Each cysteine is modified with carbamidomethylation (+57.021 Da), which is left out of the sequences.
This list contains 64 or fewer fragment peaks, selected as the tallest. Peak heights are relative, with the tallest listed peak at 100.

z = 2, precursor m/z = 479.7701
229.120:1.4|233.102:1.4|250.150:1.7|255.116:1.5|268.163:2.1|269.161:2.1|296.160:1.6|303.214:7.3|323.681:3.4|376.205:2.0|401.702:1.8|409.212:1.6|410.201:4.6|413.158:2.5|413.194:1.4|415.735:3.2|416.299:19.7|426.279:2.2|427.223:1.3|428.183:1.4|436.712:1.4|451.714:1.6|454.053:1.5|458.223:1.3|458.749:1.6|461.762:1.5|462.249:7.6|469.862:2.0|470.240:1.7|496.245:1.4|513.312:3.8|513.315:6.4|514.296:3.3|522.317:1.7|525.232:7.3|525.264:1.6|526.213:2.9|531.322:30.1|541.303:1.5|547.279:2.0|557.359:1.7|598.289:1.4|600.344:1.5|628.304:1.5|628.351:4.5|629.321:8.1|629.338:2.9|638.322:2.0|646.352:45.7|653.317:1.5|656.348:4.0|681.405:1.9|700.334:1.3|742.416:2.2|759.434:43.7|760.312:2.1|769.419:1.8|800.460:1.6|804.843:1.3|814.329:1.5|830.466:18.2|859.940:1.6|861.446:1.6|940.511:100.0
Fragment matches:
y2: 303.214
y3: 416.299
y4: 531.322
y5: 646.352
y5++: 323.681
y6: 759.434
y7: 830.466
y7++: 415.735
y4-H2O: 513.315
y4-NH3: 514.296
y5-H2O: 628.351
y5-NH3: 629.321
y6-NH3: 742.416
b3-NH3: 296.160
b4-H2O: 410.201
b5-H2O: 525.232
b5-NH3: 526.213
b6-H2O: 638.322
internal-LD: 229.120
Putative peptide: QALDDLKR
Confidence: almost certain
Mass error: +1.4 ppm | Matched intensity: 54% | Protein's organism: Caulobacter vibrioides | Residues whose order the peaks leave open: K7-R8

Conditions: Taxonomy: Caulobacter vibrioides NA1000. Recorded for this sample: strain: NA1000; material: whole cells. Digestion: trypsin. Acquired on timsTOF Pro.